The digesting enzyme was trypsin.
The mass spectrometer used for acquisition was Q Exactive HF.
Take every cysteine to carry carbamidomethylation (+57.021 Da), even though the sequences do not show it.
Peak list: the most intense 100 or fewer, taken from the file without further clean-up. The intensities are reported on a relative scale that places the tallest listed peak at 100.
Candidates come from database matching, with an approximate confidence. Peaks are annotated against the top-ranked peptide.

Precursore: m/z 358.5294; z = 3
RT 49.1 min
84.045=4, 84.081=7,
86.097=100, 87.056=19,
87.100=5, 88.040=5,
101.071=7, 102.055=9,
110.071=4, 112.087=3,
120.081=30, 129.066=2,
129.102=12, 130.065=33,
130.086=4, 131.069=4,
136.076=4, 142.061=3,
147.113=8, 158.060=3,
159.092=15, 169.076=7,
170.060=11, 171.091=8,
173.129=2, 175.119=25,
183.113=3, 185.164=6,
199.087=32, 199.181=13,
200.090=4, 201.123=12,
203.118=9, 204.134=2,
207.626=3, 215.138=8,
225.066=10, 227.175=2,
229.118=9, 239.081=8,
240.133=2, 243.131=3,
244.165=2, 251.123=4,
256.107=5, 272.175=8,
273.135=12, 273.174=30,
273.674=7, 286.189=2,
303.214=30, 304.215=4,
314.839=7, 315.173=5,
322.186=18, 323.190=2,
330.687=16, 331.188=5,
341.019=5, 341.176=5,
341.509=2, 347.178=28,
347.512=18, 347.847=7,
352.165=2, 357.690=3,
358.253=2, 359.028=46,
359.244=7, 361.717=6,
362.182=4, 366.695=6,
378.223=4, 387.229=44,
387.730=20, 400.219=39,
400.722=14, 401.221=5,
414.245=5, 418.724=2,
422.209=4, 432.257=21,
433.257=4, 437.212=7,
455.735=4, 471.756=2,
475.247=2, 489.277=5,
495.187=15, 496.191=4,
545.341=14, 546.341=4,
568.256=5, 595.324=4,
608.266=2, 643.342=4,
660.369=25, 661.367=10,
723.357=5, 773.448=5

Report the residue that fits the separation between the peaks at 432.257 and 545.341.
The observed gap, 113.084, agrees with the residue mass of leucine or isoleucine (L/I), 113.084.

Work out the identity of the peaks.
86.097  immonium L/I
387.229  y6^2
273.174  y4^2
303.214  y2
660.369  y5
175.119  y1
432.257  y3
387.730  y6^2 iso1
87.056  a1
330.687  y5^2
159.092  immonium W
545.341  y4
201.123  int LD-CO
273.135  a2
661.367  y5 iso1
102.055  immonium E
229.118  int LD
215.138  int LE-CO
84.081  immonium K-NH3
273.674  y4^2 iso1
773.448  y6
88.040  immonium D
331.188  y5^2 iso1
87.100  immonium L/I iso1
414.245  y3-H2O
643.342  y5-NH3
433.257  y3 iso1
304.215  y2 iso1
378.223  y6-H2O^2
546.341  y4 iso1
84.045  immonium E-H2O
112.087  immonium R-NH3
207.626  y3-H2O^2
243.131  int LE
471.756  y7-NH3^2
286.189  y2-NH3

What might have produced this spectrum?
NWLDLEKR
ID confidence: 0.99

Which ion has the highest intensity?
The peak at m/z 86.097 is assigned to immonium L/I, which represents the immonium ion of leucine or isoleucine.

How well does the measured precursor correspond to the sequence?
Computed m/z 358.5295, giving -0.2 ppm error.

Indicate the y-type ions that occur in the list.
y1, y2, y3, y4, y5 and y6.

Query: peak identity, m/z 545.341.
What appears at m/z 545.341 is y4, namely the last 4 residues (LEKR), charge 1+.